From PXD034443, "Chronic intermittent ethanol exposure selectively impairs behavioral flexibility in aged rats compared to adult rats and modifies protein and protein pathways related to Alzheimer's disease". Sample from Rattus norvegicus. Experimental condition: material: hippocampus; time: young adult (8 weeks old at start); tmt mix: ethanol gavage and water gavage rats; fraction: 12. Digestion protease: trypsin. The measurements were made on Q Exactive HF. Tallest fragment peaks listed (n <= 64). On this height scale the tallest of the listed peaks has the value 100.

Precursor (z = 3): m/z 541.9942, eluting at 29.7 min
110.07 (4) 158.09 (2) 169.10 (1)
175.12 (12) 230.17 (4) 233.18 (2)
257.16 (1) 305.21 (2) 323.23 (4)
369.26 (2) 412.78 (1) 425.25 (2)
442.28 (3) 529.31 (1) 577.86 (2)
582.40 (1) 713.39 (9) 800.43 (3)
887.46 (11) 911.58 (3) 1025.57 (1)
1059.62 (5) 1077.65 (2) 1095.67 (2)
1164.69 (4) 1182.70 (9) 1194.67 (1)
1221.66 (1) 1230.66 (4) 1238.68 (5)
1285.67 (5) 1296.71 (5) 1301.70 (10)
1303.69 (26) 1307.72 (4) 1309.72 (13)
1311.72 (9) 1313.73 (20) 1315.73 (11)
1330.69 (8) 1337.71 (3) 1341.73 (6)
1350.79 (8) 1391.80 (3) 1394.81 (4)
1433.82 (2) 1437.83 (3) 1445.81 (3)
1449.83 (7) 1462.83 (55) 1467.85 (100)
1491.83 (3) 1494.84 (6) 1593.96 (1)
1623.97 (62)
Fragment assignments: 175.12 y1, 442.28 y4, 529.31 y5, 713.39 y7, 800.43 y8, 887.46 y9, 369.26 b1++, 412.78 b2++, 911.58 b3, 1095.67 b5, 1182.70 b6, 1350.79 b8, 158.09 y1-NH3, 257.16 y2-NH3, 425.25 y4-NH3, 1077.65 b5-H2O, 1164.69 b6-H2O, 1623.97 prec, 305.21 intact tag
Putative IDs:
1. [TMTpro]-K[TMTpro]SSPSSPAVR	almost certain
PTMs: a TMTpro tag on the N-terminus and a TMTpro tag on K1
Chemical formula: C58[13C]14H124N16[15N]4O21
Calculated monoisotopic mass: 1622.9601 Da
Explained intensity: 29%
Neutral mass: 1622.961 Da
Stretches of unproven order: P4-S5, P7-A8